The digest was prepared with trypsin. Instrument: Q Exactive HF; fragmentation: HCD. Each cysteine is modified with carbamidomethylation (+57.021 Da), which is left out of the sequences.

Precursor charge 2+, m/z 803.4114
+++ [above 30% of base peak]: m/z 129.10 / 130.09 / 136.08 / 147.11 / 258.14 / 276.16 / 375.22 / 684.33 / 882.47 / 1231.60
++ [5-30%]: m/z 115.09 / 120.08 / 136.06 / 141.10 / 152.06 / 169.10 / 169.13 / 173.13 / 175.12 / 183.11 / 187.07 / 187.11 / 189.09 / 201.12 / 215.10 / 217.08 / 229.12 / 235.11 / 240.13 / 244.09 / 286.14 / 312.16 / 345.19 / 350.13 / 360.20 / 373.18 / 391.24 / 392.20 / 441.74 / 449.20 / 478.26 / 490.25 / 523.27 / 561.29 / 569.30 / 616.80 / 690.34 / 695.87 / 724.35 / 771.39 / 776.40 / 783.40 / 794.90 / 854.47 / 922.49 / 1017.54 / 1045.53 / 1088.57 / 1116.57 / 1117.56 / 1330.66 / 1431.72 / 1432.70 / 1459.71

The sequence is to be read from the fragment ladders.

The precursor's neutral mass is 1604.808 Da, given m/z 803.4114 and charge 2+.

The y series is read from the C-terminus and starts from water plus a proton (19.018):
y1 147.11: +128.09 = K
y2 276.16: +129.05 = E
y3 375.22: +99.06 = V
y4 490.25: +115.03 = D
y5 561.29: +71.04 = A
y6 724.35: +163.06 = Y
y8 922.49: +198.14 = tentatively V + V
MH+ exceeds the last y ion by 683.33, corresponding to a gap, left open

Here is the b series, read from the N-terminus and starting from a proton (1.007):
b2 217.08: +216.07 = a gap (could be D + T, or E + S, in either order)
b3 373.18: +156.10 = R
b5 569.30: +196.12 = a gap (could be P + V, in either order)
b6 684.33: +115.03 = D
b7 783.40: +99.07 = V
b8 882.47: +99.07 = V
b9 1045.53: +163.06 = Y
b10 1116.57: +71.04 = A
b11 1231.60: +115.03 = D
b12 1330.66: +99.06 = V
b13 1459.71: +129.05 = E
Remainder from the last b ion to MH+ minus water: 128.09 = K

Putting the steps together: {216.07}R{196.12}DVVYADVEK. This is not a full sequence.

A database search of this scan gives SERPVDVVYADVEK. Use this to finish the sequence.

216.07 = SE (calculated 216.075)
196.12 = PV (calculated 196.121)
Whole peptide: calculated 1604.805 Da, measured 1604.808.

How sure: almost certain
Peak annotations: y1-H2O (129.10), y1-NH3 (130.09), imm. Y (136.08), y1 (147.11), internal AD (187.07), internal VD-CO (187.11), a2 (189.09), internal VE-CO (201.12), internal VD (215.10), b2 (217.08), internal VE (229.12), internal YA (235.11), y2-H2O (258.14), y2 (276.16), internal ADV (286.14), internal PVD (312.16), a3 (345.19), internal YAD (350.13), b3 (373.18), y3 (375.22), b7++ (392.20), b8++ (441.74), internal VYAD (449.20), y4 (490.25), b9++ (523.27), y5 (561.29), b5 (569.30), b6 (684.33), y6 (724.35), b7 (783.40), p-NH3++ (794.90), a8 (854.47), b8 (882.47), y8 (922.49), a9 (1017.54), b9 (1045.53), a10 (1088.57), b10 (1116.57), b11 (1231.60), b12 (1330.66), a13 (1431.72), b13 (1459.71)